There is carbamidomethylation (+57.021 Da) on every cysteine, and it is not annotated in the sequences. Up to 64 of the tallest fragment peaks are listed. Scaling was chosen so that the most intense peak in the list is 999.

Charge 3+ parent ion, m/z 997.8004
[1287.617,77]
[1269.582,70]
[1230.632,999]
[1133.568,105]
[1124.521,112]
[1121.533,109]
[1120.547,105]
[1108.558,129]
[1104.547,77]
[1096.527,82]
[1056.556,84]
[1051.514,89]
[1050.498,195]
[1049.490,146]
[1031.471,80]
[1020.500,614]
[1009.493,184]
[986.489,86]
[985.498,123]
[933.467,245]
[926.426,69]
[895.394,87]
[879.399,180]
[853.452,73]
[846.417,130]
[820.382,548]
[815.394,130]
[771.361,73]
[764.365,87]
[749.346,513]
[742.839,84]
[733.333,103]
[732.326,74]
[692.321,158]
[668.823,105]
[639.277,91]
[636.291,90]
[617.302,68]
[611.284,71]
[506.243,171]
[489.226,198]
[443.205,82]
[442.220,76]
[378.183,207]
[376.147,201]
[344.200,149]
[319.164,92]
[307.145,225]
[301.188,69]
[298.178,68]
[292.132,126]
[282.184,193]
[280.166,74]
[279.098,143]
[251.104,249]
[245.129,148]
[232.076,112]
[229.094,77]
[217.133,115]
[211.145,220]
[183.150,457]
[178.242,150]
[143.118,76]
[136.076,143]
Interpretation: DYPIACFSGLYVNNM(+15.99)PISIAGWQACK
Certainty: 99%
Other candidates: none
Calculated mass: 2990.3765 Da | Backbone bonds with an ion: 13 of 25 | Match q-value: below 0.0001 | Order not shown by the fragments: D1-Y2, I4-L10, Y11-M15, C25-K26
Peak identities:
[1287.617,77] <?>
[1269.582,70] <b11-H2O>
[1230.632,999] <y11>
[1133.568,105] <y10>
[1124.521,112] <b10>
[1121.533,109] <?>
[1120.547,105] <?>
[1108.558,129] <?>
[1104.547,77] <?>
[1096.527,82] <a10>
[1056.556,84] <?>
[1051.514,89] <?>
[1050.498,195] <?>
[1049.490,146] <?>
[1031.471,80] <?>
[1020.500,614] <y9>
[1009.493,184] <?>
[986.489,86] <?>
[985.498,123] <?>
[933.467,245] <y8>
[926.426,69] <?>
[895.394,87] <?>
[879.399,180] <?>
[853.452,73] <?>
[846.417,130] <?>
[820.382,548] <y7>
[815.394,130] <?>
[771.361,73] <?>
[764.365,87] <?>
[749.346,513] <y6>
[742.839,84] <?>
[733.333,103] <?>
[732.326,74] <y6-NH3>
[692.321,158] <y5>
[668.823,105] <?>
[639.277,91] <?>
[636.291,90] <?>
[617.302,68] <?>
[611.284,71] <?>
[506.243,171] <y4>
[489.226,198] <?>
[443.205,82] <internal-AGWQ>
[442.220,76] <?>
[378.183,207] <y3>
[376.147,201] <b3>
[344.200,149] <?>
[319.164,92] <?>
[307.145,225] <y2>
[301.188,69] <?>
[298.178,68] <internal-PIS>
[292.132,126] <internal-FSG>
[282.184,193] <internal-PIA>
[280.166,74] <internal-PIS-H2O>
[279.098,143] <b2>
[251.104,249] <a2>
[245.129,148] <?>
[232.076,112] <internal-AC>
[229.094,77] <internal-NN>
[217.133,115] <?>
[211.145,220] <internal-PI>
[183.150,457] <internal-PI-CO>
[178.242,150] <?>
[143.118,76] <?>
[136.076,143] <immonium Y>

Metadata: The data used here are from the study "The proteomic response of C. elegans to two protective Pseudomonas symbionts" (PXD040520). Taxonomy: Caenorhabditis elegans. Sample details: material: whole body; genotype: wild type; treatment: Pseudomonas lurida MYb11; time: 12 h post L4 (young adult); medium: peptone-free medium plates. The protein sample was treated with trypsin for digestion. The peptide ions were fragmented by HCD; the mass spectrometer was Orbitrap Fusion Lumos.